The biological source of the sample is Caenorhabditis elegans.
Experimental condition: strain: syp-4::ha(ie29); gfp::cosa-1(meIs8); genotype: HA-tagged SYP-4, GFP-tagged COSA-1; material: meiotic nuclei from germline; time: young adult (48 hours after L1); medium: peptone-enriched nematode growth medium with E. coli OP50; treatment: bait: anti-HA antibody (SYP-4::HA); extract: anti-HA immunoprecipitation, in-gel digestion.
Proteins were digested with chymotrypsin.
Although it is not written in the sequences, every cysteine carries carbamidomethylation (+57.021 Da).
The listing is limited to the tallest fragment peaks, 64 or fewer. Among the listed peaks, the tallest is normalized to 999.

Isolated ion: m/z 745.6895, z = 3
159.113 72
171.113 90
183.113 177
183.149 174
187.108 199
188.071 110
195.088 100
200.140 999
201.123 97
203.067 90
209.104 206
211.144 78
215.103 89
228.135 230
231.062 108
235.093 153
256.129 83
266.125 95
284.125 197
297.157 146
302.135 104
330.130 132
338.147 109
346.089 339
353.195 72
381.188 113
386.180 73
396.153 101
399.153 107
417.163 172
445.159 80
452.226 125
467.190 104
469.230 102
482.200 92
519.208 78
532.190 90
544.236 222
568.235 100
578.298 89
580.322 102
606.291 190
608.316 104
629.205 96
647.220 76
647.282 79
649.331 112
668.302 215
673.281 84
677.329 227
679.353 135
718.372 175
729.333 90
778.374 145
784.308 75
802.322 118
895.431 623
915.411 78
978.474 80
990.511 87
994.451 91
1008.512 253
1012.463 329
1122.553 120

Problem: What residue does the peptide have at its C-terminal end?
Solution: That is glutamate (E).

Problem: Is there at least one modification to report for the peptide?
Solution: No modifications to list.

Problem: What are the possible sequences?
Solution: NISVGHATDLNTPIEEHATSE (prob. 99%)

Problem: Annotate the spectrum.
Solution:
* 235.093 = y2
* 544.236 = y5
* 673.281 = y6
* 802.322 = y7
* 915.411 = y8
* 1012.463 = y9
* 228.135 = b2
* 608.316 = b6
* 679.353 = b7
* 895.431 = b9
* 1008.512 = b10
* 1122.553 = b11
* 784.308 = y7-H2O
* 994.451 = y9-H2O
* 297.157 = b3-H2O
* 990.511 = b10-H2O
* 200.140 = a2
* 580.322 = a6
* 159.113 = int SV-CO
* 183.113 = int IS-H2O
* 183.149 = int PI-CO
* 187.108 = int SV
* 195.088 = int GH
* 201.123 = int IS
* 209.104 = int HA
* 211.144 = int PI
* 266.125 = int GHA
* 338.147 = int EHA
* 381.188 = int SVGH
* 396.153 = int EEH
* 467.190 = int EEHA
* 469.230 = int PIEE
* 606.291 = int PIEEH
* 677.329 = int PIEEHA

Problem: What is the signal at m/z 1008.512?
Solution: Identity of m/z 1008.512: b10 - the first 10 residues (NISVGHATDL), charge 1+.

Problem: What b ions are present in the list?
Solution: b2, b6, b7, b9, b10 and b11.

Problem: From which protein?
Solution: Innexin-16 (inx-16, O61787), residues 352 to 372.

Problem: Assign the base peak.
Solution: The peak at m/z 200.140 is a2: the first 2 residues (NI), charge 1+, minus CO.